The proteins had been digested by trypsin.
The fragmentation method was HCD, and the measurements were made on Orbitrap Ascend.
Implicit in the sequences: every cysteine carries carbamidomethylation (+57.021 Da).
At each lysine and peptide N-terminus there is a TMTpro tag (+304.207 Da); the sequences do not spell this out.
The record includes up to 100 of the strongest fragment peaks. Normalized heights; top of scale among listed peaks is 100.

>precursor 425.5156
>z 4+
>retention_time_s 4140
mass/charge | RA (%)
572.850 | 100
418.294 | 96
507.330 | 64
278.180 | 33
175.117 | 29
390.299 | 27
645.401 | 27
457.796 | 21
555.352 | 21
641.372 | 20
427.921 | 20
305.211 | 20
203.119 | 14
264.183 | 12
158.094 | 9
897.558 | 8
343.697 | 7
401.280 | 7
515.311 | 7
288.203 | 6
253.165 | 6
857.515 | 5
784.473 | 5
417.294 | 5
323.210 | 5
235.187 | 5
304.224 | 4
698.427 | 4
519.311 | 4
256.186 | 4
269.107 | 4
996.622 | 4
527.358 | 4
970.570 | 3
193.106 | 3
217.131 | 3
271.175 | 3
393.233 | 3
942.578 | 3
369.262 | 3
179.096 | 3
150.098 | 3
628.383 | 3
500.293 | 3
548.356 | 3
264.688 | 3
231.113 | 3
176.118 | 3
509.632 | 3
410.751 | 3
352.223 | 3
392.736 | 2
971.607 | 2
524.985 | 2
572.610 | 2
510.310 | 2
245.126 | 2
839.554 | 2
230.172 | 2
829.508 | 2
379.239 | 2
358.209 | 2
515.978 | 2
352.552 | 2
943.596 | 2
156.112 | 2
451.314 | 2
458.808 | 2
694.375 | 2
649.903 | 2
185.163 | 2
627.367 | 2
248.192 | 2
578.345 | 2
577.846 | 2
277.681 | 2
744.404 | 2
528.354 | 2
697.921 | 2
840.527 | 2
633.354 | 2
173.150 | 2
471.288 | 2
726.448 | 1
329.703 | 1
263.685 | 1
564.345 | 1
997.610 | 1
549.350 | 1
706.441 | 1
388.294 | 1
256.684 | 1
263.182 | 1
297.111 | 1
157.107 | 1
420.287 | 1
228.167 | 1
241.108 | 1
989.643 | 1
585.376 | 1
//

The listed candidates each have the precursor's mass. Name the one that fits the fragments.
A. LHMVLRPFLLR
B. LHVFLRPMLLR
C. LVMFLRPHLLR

Candidate A. The counts of b and y ions that match are 18 for A, 13 for B and 9 for C.

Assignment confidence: 0.99
Assigned peaks:
157.11 y1-18
158.09 y1-17
175.12 y1
176.12 y1 isotope
203.12 internal MV-28
217.13 internal PF-28
231.11 internal MV
245.13 internal PF
271.18 y2-17
278.18 b2(2+)
288.20 y2
305.21 whole tag
323.21 y5(2+)
343.70 b3(2+)
352.22 b6(3+)
358.21 internal PFL
390.30 a1
392.74 y6-17(2+)
393.23 b4(2+)
401.28 y3
418.29 b1
427.92 y10(3+)
457.80 y7(2+)
471.29 b9(3+)
500.29 internal MVLR
507.33 y8(2+)
519.31 b6-17(2+)
527.36 a2
548.36 y4
555.35 b2
564.35 y9-17(2+)
572.85 y9(2+)
628.38 y5-17
641.37 y10(2+)
645.40 y5
697.92 b9-17(2+)
784.47 y6-17
897.56 y7-17
996.62 y8-17